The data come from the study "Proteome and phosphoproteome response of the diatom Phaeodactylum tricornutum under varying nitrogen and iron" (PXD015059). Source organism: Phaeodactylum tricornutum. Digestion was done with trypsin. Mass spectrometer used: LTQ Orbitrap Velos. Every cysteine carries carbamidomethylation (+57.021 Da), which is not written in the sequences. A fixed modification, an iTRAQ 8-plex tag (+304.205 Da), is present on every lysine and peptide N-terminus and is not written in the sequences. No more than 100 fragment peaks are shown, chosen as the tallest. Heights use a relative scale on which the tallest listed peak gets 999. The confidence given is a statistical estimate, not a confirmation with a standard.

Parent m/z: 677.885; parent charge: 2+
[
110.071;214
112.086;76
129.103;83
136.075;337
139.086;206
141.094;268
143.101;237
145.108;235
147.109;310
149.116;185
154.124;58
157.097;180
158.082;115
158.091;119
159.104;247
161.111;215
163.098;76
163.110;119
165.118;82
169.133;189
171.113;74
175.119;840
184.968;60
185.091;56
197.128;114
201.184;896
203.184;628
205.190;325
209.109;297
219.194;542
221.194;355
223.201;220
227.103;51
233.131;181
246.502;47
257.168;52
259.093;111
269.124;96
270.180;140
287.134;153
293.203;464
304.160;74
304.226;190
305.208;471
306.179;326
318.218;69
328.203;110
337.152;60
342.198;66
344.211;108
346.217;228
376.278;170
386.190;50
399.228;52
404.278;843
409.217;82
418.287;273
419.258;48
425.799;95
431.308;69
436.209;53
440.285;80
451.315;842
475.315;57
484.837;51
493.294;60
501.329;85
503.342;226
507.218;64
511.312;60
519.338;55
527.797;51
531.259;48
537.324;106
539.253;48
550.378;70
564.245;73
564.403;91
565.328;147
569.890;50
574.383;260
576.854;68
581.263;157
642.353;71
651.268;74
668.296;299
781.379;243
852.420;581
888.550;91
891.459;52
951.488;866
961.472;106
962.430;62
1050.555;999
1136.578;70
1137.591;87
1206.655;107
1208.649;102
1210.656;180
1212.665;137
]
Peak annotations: 175.119 -> y1, 304.160 -> y2, 581.263 -> y5, 668.296 -> y6, 781.379 -> y7, 852.420 -> y8, 951.488 -> y9, 404.278 -> b1, 503.342 -> b2, 574.383 -> b3, 888.550 -> b7, 158.091 -> y1-NH3, 287.134 -> y2-NH3, 507.218 -> y4-NH3, 564.245 -> y5-NH3, 651.268 -> y6-NH3, 376.278 -> a1, 112.086 -> immonium R-NH3, 136.075 -> immonium Y
Sequence: VVALSGGYER
Confidence in the match: 99%
Formula: C53[13C]7H99N16[15N]O18; Calculated mass: 1353.7559 Da; Matched intensity: 28%; Organism: Phaeodactylum tricornutum